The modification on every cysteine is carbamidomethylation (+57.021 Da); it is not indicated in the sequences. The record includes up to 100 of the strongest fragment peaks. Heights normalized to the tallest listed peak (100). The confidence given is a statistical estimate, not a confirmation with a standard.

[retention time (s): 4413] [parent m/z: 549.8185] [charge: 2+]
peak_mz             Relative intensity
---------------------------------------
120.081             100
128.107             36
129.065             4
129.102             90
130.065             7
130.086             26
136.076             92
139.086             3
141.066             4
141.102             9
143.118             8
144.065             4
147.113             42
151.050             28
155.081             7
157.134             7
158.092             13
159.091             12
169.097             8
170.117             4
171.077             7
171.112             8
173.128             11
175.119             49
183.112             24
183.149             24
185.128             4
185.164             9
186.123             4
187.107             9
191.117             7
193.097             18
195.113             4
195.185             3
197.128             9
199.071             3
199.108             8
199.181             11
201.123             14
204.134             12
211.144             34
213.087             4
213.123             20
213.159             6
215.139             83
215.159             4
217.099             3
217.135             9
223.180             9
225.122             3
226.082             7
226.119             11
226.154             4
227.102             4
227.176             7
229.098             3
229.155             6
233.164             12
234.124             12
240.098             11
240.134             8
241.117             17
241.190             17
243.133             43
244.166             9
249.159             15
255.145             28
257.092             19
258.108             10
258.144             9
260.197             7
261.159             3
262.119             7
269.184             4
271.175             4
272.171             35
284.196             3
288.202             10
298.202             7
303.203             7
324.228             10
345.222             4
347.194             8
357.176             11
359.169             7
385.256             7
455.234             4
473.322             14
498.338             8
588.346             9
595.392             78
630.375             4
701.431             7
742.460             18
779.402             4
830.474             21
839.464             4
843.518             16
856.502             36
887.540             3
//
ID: VE[Methyl]NFPLIPR
Posterior probability: 0.90
Elemental formula: C52H83N13O13 | Monoisotopic mass: 1097.6233 Da | Explained intensity: 35% | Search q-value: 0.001 | Protein match: TPR domain protein (TDE_2078, Q73KY9) | Position in protein: 183-191 | Protein's organism: Treponema denticola | Precursor neutral mass: 1097.622 Da | Stretches of unproven order: V1-E2
Fragment annotation:
- 175.119: y1
- 272.171: y2
- 385.256: y3
- 498.338: y4
- 595.392: y5
- 298.202: y5++
- 742.460: y6
- 856.502: y7
- 243.133: b2
- 357.176: b3
- 158.092: y1-NH3
- 255.145: y2-NH3
- 225.122: b2-H2O
- 215.139: a2
- 324.228: internal-PLI
- 359.169: internal-NFP
- 120.081: F immonium

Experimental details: The origin of the sample is Treponema denticola ATCC 35405. The protein sample was treated with trypsin for digestion. Spectra were acquired on Q Exactive.